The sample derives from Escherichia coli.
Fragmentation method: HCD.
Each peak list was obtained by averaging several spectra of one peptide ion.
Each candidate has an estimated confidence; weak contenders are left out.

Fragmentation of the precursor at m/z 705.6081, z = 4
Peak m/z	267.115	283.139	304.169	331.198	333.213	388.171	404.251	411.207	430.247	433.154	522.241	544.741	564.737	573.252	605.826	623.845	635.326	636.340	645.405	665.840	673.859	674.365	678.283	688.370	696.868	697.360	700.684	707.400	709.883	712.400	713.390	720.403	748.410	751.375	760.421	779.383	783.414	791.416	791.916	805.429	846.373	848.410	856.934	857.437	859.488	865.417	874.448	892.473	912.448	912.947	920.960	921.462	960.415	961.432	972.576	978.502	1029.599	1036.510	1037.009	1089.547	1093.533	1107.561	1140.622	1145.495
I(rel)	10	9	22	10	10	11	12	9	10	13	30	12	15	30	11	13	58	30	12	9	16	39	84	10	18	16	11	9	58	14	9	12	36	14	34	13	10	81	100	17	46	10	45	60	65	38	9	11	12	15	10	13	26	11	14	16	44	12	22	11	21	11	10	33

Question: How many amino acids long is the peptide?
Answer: A total of 27 residues.

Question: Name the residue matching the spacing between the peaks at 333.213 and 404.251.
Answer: Subtraction gives 71.038, which matches the residue mass of alanine (A) (71.037).

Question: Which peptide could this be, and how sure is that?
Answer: AANHQIIGSSQMYATAQSRETGIASVK (0.99)

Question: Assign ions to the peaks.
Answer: y3 = 333.21; y4 = 404.25; b5 = 522.24; y12++ = 623.85; b6 = 635.33; b6 iso1 = 636.34; y13++ = 674.37; y14++ = 709.88; b7 = 748.41; y15++ = 791.42; y15++ iso1 = 791.92; b8 = 805.43; y16++ = 856.93; y16++ iso1 = 857.44; b9-H2O = 874.45; b9 = 892.47; y17-NH3++ = 912.45; y17-NH3++ iso1 = 912.95; y17++ = 920.96; y17++ iso1 = 921.46; y20++ = 1036.51; y20++ iso1 = 1037.01; b11-H2O = 1089.55; b11 = 1107.56

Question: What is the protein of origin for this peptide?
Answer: UPF0339 protein YegP (yegP, P76402), residues 72 to 98.

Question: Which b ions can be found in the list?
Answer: b5, b6, b7, b8, b9 and b11.